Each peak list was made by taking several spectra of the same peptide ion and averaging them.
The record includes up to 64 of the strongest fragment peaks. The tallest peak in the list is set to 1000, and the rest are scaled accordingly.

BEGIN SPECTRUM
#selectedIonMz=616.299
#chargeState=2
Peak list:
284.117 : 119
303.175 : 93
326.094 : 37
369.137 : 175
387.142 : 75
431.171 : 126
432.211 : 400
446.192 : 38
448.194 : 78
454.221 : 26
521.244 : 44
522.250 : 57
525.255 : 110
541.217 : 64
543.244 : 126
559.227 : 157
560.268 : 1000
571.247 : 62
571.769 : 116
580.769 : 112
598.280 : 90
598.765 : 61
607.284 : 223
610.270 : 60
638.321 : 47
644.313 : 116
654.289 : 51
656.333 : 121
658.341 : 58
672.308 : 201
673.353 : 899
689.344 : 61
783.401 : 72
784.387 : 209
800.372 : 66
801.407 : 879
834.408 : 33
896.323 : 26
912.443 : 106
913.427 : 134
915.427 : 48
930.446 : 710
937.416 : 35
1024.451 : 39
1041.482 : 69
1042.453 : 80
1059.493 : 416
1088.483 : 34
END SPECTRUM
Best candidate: ATEEQIQEQR [99%]
Modified residues: none
Formula: C49H82N16O21
Bond coverage: 8 of 9
Order not shown by the fragments: Q9-R10
Peak assignments:
- b3-H2O, 284.117
- y2, 303.175
- internal EEQ-H2O, 369.137
- internal EEQ, 387.142
- b4, 431.171
- y3, 432.211
- y8-H2O 2+, 521.244
- b5-H2O, 541.217
- y4-NH3, 543.244
- b5, 559.227
- y4, 560.268
- y9-H2O 2+, 571.769
- y9 2+, 580.769
- precursor-H2O 2+, 607.284
- a6, 644.313
- b6-H2O, 654.289
- y5-NH3, 656.333
- b6, 672.308
- y5, 673.353
- y6-H2O, 783.401
- y6-NH3, 784.387
- b7, 800.372
- y6, 801.407
- y7-H2O, 912.443
- y7-NH3, 913.427
- y7, 930.446
- y8-H2O, 1041.482
- y8-NH3, 1042.453
- y8, 1059.493

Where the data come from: Source species: Zea mays. These are CID spectra.